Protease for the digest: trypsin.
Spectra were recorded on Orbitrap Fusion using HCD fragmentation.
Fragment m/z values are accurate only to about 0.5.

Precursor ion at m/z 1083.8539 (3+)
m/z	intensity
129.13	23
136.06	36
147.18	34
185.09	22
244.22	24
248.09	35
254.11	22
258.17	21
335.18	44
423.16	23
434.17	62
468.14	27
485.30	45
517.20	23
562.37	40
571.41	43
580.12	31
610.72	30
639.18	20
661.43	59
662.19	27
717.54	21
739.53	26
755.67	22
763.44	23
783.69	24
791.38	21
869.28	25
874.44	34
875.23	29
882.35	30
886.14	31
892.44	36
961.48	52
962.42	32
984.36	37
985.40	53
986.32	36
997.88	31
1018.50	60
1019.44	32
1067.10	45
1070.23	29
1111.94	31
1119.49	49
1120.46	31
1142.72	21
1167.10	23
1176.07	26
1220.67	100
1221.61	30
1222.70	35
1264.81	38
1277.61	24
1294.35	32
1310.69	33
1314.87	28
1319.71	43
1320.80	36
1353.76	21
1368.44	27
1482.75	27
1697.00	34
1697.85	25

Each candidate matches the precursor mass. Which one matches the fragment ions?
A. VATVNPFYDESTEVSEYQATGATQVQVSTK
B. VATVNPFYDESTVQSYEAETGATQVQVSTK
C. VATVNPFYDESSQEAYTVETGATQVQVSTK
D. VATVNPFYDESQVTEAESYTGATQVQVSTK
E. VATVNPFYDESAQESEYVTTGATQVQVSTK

E, which is VATVNPFYDESAQESEYVTTGATQVQVSTK. b and y ions with a match: 12 for A, 12 for B, 12 for C, 11 for D and 16 for E.

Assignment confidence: 0.99
Fragment annotation: 129.13 y1-H2O, 136.06 immonium Y, 147.18 y1, 244.22 a3, 248.09 y2, 254.11 b3-H2O, 335.18 y3, 434.17 y4, 468.14 b5-NH3, 485.30 b5, 562.37 y5, 661.43 y6, 874.44 b8-H2O, 892.44 b8, 961.48 y9, 962.42 y9 isotope, 1018.50 y10, 1019.44 y10 isotope, 1119.49 y11, 1120.46 y11 isotope, 1220.67 y12, 1221.61 y12 isotope, 1277.61 b12-NH3, 1319.71 y13, 1320.80 y13 isotope, 1482.75 y14